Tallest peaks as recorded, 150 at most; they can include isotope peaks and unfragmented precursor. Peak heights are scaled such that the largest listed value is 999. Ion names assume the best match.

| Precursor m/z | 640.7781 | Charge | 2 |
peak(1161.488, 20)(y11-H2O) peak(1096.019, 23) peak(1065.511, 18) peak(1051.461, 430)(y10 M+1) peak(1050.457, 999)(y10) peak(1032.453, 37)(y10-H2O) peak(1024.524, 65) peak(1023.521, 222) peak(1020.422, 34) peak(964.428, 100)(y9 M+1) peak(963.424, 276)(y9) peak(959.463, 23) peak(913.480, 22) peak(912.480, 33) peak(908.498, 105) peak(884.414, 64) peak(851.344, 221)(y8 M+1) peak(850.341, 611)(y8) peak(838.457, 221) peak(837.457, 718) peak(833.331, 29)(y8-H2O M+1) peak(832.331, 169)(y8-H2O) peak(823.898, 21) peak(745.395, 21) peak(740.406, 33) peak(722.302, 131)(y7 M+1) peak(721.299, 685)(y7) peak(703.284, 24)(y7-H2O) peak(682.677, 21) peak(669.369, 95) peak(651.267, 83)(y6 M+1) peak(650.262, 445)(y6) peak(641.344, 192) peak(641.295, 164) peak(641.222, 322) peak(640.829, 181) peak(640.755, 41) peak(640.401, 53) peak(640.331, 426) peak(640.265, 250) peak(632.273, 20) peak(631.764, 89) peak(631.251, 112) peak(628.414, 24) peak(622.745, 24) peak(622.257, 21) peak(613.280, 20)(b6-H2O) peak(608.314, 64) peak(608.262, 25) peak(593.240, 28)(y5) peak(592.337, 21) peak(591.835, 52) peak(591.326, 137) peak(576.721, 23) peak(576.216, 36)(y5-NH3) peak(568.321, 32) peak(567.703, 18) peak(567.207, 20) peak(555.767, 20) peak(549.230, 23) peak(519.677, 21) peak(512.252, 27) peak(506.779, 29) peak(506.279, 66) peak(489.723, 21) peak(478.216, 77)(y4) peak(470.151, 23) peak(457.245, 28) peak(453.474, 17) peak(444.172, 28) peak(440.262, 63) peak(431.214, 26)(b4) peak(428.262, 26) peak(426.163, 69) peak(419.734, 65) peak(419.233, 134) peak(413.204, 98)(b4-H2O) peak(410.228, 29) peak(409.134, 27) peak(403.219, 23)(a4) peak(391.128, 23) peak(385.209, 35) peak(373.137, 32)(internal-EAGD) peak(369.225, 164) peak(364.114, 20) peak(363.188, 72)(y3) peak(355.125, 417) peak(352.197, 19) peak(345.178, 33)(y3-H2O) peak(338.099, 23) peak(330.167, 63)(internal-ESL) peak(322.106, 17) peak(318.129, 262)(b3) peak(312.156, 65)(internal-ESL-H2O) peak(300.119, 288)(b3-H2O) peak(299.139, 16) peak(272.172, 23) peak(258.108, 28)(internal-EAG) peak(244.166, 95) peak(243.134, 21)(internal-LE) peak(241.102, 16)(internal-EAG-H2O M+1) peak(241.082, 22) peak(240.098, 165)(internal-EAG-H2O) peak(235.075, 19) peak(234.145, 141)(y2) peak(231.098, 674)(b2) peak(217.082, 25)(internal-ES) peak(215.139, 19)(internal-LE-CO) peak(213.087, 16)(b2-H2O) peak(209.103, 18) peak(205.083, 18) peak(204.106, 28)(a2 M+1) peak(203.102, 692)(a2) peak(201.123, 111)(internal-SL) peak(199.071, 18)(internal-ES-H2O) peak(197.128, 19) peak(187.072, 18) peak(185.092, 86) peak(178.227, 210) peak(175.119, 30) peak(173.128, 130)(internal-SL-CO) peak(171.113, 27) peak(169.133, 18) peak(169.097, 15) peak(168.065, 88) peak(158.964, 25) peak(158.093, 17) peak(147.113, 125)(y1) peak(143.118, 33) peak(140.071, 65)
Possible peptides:
- TESLEAGDDESK	99%
Monoisotopic mass: 1279.5416 Da
Mass error: +0.1 ppm
Protein: Zinc finger CCCH type containing 13 (Zc3h13, A0A2I3BPQ5)
Measured neutral mass: 1279.542 Da

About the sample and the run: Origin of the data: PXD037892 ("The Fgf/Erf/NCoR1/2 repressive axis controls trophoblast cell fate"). Sample organism: Mus musculus. Sample details: strain: TSGFP trophoblast stem cell line; material: trophoblast stem cells; genotype: Tbl1x-3xFlag overexpression; treatment: PD0325901; dose: 3 µM; extract: anti-FLAG co-immunoprecipitation of nuclear extract, on-bead digest; method: Orbitrap Fusion Lumos. Peptides were generated by digestion with trypsin. Fragmentation = HCD.